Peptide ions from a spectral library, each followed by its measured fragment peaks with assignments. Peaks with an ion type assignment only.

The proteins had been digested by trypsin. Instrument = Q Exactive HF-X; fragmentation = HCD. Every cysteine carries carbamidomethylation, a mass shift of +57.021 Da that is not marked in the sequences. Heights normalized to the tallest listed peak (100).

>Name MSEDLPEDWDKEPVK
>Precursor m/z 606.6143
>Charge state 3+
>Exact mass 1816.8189
621.8025 -- 100 "y10++", 332.1078 -- 77 "internal-SED", 1242.5980 -- 60 "y10+", 843.8983 -- 34 "y14++", 191.0845 -- 33 "a2+"
343.2310 -- 32 "y3+", 147.1128 -- 28 "y1+", 129.1021 -- 27 "y1-H2O+", 217.0815 -- 23 "internal-SE", 130.0858 -- 22 "y1-NH3+"
219.0784 -- 21 "b2+", 678.3414 -- 20 "y11++", 600.3717 -- 19 "y5+", 245.0756 -- 19 "internal-ED", 1016.4937 -- 17 "y8+"
227.1024 -- 16 "internal-PE", 342.1290 -- 15 "internal-PED", 715.3941 -- 14 "y6+", 800.8804 -- 12 "y13++ isotope", 643.2319 -- 11 "internal-PEDWD"
201.0686 -- 11 "b2-H2O+", 199.1072 -- 11 "internal-PE-CO", 1145.5349 -- 9 "y9+", 189.0867 -- 9 "internal-SE-CO", 901.4863 -- 9 "y7+"
771.3213 -- 9 "internal-PEDWDK", 314.0978 -- 8 "internal-SED-H2O", 445.1925 -- 8 "internal-SEDL", 199.0706 -- 8 "internal-SE-H2O", 227.0656 -- 8 "internal-ED-H2O"
159.0908 -- 8 "imm W", 800.3758 -- 8 "y13++", 454.2636 -- 8 "y4-H2O+", 613.2897 -- 7 "y10-NH3++", 791.3681 -- 7 "y13-H2O++"
330.1109 -- 6 "b3-H2O+", 735.8574 -- 6 "y12++", 472.2726 -- 5 "y4+", 169.1332 -- 5 "internal-PV-CO", 197.1282 -- 5 "internal-PV"
//
Est. probability: 0.99

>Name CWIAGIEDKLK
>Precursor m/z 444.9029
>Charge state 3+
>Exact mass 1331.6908
129.1020 -- 100 "y1-H2O+", 632.3601 -- 85 "y5+", 319.1215 -- 83 "a2+", 347.1160 -- 56 "b2+", 147.1123 -- 52 "y1+"
503.3163 -- 35 "y4+", 102.0549 -- 34 "imm E", 130.0865 -- 32 "y1-NH3+", 873.5099 -- 31 "y8+", 614.3491 -- 30 "y5-H2O+"
260.1966 -- 29 "y2+", 307.6779 -- 28 "y5-H2O++", 133.0428 -- 28 "a1+", 802.4666 -- 24 "y7+", 460.2014 -- 20 "b3+"
437.2555 -- 19 "y8++", 588.2574 -- 17 "b5+", 388.2909 -- 17 "y3+", 401.7363 -- 16 "y7++", 159.0915 -- 15 "imm W"
242.1490 -- 13 "internal-IAG", 373.1704 -- 12 "internal-EDK", 560.2629 -- 11 "a5+"
//
Est. probability: 0.99

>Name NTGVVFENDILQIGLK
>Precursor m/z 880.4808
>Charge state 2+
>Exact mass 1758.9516
216.0980 -- 100 "b2+", 1289.7128 -- 69 "y11+", 273.1196 -- 67 "b3+", 372.1880 -- 58 "b4+", 1388.7820 -- 55 "y12+"
1142.6445 -- 34 "y10+", 317.2188 -- 29 "y3+", 344.1929 -- 26 "a4+", 1013.6007 -- 22 "y9+", 671.4441 -- 21 "y6+"
430.3040 -- 20 "y4+", 255.1081 -- 19 "b3-H2O+", 129.1024 -- 18 "y1-H2O+", 147.1126 -- 16 "y1+", 558.3619 -- 14 "y5+"
198.0874 -- 11 "b2-H2O+", 188.1035 -- 11 "a2+", 354.1753 -- 11 "b4-H2O+", 355.1620 -- 11 "b4-NH3+", 258.1464 -- 10 "internal-TGV"
784.5275 -- 10 "y7+", 899.5564 -- 9 "y8+", 199.0713 -- 8 "b2-NH3+", 130.0866 -- 8 "y1-NH3+", 471.2554 -- 7 "b5+"
//
Est. probability: 0.99

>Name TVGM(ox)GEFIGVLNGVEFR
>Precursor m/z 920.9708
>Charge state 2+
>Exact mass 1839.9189
990.5376 -- 100 "y9+", 834.4429 -- 34 "y7+", 175.1196 -- 29 "y1+", 1103.6176 -- 28 "y10+", 1250.6862 -- 25 "y11+"
173.1275 -- 23 "a2+", 721.3503 -- 20 "y6+", 258.1446 -- 19 "b3+", 1436.7334 -- 16 "y13+", 607.3165 -- 15 "y5+"
322.1842 -- 13 "y2+", 933.5142 -- 12 "y8+", 451.2284 -- 10 "y3+", 201.1230 -- 9 "b2+", 527.2463 -- 8 "b6-CH4SO+"
391.1277 -- 8 "internal-GM(ox)GE", 738.3085 -- 8 "b7+", 405.1831 -- 7 "b4+", 285.1558 -- 6 "internal-LNG", 720.3032 -- 6 "b7-H2O+"
//
Est. probability: 0.99